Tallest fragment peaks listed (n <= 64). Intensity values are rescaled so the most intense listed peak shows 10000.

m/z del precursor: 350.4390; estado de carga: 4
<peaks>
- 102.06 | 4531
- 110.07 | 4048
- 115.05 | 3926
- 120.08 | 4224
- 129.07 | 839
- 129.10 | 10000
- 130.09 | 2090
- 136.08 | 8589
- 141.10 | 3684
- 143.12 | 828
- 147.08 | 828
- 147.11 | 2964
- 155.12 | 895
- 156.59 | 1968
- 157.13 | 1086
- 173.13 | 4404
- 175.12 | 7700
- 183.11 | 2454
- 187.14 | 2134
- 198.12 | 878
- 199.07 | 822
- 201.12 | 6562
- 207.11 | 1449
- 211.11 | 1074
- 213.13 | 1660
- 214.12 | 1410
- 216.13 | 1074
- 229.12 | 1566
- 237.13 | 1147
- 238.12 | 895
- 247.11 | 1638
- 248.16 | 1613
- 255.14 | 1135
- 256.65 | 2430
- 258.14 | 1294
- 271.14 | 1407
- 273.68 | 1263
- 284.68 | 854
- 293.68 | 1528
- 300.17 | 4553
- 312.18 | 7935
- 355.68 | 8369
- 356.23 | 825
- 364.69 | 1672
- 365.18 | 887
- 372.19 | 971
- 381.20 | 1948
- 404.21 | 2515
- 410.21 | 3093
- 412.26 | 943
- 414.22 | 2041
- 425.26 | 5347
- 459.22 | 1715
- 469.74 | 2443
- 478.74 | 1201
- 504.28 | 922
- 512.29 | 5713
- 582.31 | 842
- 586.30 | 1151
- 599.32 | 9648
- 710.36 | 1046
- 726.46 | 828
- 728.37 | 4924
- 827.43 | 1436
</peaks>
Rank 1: LSK(gg)EVESSLHR [very strong, 99%]
Modified residues: a diglycine remnant of ubiquitin on K3
Chemical formula: C58H99N19O21
Monoisotopic mass: 1397.7263 Da
Share of listed intensity explained: 57%
Bond coverage: 9 of 10
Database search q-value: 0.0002
Interpreted peaks:
m/z 175.12: y1
m/z 312.18: y2
m/z 156.59: y2++
m/z 425.26: y3
m/z 213.13: y3++
m/z 512.29: y4
m/z 256.65: y4++
m/z 599.32: y5
m/z 300.17: y5++
m/z 728.37: y6
m/z 364.69: y6++
m/z 827.43: y7
m/z 414.22: y7++
m/z 478.74: y8++
m/z 201.12: b2
m/z 710.36: y6-H2O
m/z 355.68: y6-H2O++
m/z 469.74: y8-H2O++
m/z 183.11: b2-H2O
m/z 173.13: a2
m/z 211.11: internal-EV-H2O
m/z 229.12: internal-EV
m/z 372.19: internal-K(gg)E
m/z 459.22: internal-SK(gg)E
m/z 102.06: immonium E
m/z 110.07: immonium H

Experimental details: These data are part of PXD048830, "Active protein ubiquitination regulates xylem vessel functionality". Sample organism: Arabidopsis thaliana. Experimental condition: material: seedling; treatment: dexamethasone (DEX); dose: 10 uM; time: 6 h; medium: Murashige and Skoog medium; extract: ubiquitin remnant (K-ε-GG) peptide immunoprecipitation. For digestion, trypsin was used. Fragmentation: HCD; instrument: Q Exactive Plus.